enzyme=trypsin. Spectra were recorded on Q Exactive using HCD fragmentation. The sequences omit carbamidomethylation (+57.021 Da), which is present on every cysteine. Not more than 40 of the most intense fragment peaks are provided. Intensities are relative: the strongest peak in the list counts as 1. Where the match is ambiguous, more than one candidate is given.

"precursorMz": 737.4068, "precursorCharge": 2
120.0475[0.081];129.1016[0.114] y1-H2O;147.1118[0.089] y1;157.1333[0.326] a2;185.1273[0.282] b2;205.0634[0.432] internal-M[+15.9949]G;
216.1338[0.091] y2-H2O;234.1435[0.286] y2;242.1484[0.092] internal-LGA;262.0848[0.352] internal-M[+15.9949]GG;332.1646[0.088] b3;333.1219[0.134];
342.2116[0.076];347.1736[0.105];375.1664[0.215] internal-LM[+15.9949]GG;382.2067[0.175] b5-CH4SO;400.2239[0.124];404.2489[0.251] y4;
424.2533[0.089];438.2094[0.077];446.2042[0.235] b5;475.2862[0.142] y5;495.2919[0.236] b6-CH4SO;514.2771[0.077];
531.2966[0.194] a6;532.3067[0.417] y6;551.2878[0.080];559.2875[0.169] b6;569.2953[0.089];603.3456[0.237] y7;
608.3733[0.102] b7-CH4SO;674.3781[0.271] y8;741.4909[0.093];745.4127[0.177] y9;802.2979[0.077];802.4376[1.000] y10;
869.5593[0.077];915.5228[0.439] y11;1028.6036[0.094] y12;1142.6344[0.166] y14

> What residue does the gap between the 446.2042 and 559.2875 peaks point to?
The spacing comes out at 113.0833. That corresponds to leucine or isoleucine (L/I), residue mass 113.0841.

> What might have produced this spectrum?
1) ALM[+15.9949]GGLLGAAAGAGISK (confident)

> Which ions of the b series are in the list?
b2, b3, b5 and b6.

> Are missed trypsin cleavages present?
No missed sites.

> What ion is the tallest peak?
m/z 802.4376, ion y10, the last 10 residues (GAAAGAGISK), charge 1+.